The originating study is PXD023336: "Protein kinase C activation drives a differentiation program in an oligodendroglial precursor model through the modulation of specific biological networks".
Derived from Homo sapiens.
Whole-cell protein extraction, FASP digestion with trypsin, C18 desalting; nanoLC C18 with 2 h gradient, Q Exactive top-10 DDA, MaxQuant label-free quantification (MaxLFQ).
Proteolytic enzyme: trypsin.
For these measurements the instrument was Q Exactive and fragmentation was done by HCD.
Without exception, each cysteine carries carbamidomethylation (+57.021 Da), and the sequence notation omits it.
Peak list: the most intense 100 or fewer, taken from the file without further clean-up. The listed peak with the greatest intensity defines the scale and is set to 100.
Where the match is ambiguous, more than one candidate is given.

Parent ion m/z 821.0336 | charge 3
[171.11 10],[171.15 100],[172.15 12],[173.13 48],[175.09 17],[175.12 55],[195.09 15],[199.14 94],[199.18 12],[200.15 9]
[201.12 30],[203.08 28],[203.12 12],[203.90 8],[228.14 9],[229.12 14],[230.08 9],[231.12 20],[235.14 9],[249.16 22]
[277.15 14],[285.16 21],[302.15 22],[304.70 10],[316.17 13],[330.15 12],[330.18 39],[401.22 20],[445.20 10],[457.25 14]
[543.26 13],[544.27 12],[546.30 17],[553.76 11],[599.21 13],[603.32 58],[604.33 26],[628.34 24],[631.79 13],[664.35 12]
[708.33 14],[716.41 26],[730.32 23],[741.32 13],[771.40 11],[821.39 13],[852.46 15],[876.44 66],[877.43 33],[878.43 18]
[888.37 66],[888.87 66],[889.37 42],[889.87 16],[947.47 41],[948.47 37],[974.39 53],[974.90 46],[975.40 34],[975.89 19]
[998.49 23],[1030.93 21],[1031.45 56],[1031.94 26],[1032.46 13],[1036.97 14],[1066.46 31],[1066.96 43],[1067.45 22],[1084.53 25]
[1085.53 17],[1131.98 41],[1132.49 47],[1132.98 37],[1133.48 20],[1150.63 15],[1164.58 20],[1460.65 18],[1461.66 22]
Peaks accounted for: internal LG (171.11), a(2) (171.15), a(2) 13C (172.15), internal MA-CO (175.09), y(1) (175.12), b(2) (199.14), b(2) 13C (200.15), internal MA (203.08), internal VM-CO (203.12), internal IGG (228.14), internal VM (231.12), internal VMA (302.15), internal MAL (316.17), b(3) (330.18), b(4) (401.22), y(5) (546.30), y(6) (603.32), y(6) 13C (604.33), b(7) (708.33), y(7) (716.41), y(14)^2 (730.32), y(8) (876.44), y(9) (947.47), y(9) 13C (948.47), y(18)^2 (974.39), y(19)^2 (1030.93), y(20)^2 (1066.46), y(20)^2 13C (1066.96), y(10) (1084.53), y(10) 13C (1085.53), y(21)^2 (1131.98), y(21)^2 13C (1132.49)
Leading candidate: VVMALGDYMGASCHACIGGTNVR with a sodium ion in place of a proton (+21.982 Da) (unlocalised) - fairly high
Protein's organism: Homo sapiens
Observed mass: 2460.079 Da